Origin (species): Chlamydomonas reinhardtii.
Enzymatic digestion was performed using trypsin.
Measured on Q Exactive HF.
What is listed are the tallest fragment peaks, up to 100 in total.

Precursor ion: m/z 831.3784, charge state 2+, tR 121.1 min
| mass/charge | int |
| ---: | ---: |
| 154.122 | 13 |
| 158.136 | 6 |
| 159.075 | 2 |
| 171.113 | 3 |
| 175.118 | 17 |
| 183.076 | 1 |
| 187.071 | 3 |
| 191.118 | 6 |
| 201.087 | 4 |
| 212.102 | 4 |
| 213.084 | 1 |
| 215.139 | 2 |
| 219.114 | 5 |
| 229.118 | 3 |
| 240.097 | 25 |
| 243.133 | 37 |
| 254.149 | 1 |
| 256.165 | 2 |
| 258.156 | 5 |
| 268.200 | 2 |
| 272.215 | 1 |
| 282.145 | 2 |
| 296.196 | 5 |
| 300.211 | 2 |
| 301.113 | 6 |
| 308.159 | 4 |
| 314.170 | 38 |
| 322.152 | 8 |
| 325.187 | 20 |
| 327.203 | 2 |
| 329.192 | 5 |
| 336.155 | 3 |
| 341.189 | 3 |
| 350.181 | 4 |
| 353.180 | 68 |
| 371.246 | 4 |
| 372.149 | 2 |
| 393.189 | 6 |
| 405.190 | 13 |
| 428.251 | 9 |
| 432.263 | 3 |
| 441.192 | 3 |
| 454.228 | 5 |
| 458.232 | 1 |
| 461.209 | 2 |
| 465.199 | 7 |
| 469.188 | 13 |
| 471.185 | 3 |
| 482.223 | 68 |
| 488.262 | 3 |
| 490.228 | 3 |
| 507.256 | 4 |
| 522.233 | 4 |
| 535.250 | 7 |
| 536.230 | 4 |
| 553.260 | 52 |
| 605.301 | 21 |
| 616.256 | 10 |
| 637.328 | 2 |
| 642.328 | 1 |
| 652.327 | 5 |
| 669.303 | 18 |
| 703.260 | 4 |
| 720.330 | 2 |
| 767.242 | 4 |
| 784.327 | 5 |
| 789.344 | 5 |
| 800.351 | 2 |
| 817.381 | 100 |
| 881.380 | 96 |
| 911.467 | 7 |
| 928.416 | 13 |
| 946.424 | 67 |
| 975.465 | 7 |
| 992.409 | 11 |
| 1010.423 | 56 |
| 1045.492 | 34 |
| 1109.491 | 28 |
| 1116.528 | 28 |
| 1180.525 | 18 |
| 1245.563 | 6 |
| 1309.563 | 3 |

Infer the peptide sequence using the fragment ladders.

Precursor record: m/z 831.3784 | charge 2+ | neutral mass 1660.742 Da.

Beginning at water plus a proton (19.018), read the y ions from the C-terminus:
y1 175.118: +156.100 = R
y2 322.152: +147.034 = M(+15.99)
y3 393.189: +71.037 = A
y4 522.233: +129.044 = E
y5 669.303: +147.070 = F
y6 784.327: +115.024 = D
y7 881.380: +97.053 = P
y8 1010.423: +129.043 = E
y9 1109.491: +99.068 = V
y10 1180.525: +71.034 = A
y11 1309.563: +129.038 = E
What is left from the last y ion to MH+: 352.19 = a stretch that the mass alone does not identify

In the b series, reading runs from the N-terminus and begins at a proton (1.007):
b ion 240.097: +239.090 = a stretch that the mass alone does not identify
b ion 353.180: +113.083 = L/I
b ion 482.223: +129.043 = E
b ion 553.260: +71.037 = A
b ion 652.327: +99.067 = V

What the steps support is <gap 239.090>LEAVEPDFEAM[+15.9949]R; they leave the rest open. L stands for leucine or isoleucine, which have the same mass.

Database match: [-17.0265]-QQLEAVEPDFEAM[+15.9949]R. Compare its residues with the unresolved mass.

239.090 = [-17.0265]-QQ (calculated 239.091)
Its calculated mass is 1660.740 Da, and the precursor gives 1660.742.

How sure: very high, 99%
Ion assignments: y7-CH4SO 817.381, y7 881.380, b4 482.223, b3 353.180, y8-CH4SO 946.424, y8 1010.423, b5 553.260, LEA internal 314.170, LE internal 243.133, y9-CH4SO 1045.492, y9 1109.491, y10-CH4SO 1116.528, b2 240.097, y5-CH4SO 605.301, a3 325.187, y5 669.303, y10 1180.525, y1 175.118, y8-H2O 992.409, y2 322.152, b4-NH3 465.199, b5-H2O 535.250, y11-CH4SO 1245.563, y3 393.189, a4 454.228, y6 784.327, y2-CH4SO 258.156, b6 652.327, y3-CH4SO 329.192, y4 522.233, EA internal 201.087, b5-NH3 536.230, a2 212.102, y7²⁺ 441.192, VE internal 229.118, y11 1309.563, b3-NH3 336.155, AV internal 171.113, y6-CH4SO 720.330, LE-CO internal 215.139, PD internal 213.084, y4-CH4SO 458.232, EA-H2O internal 183.076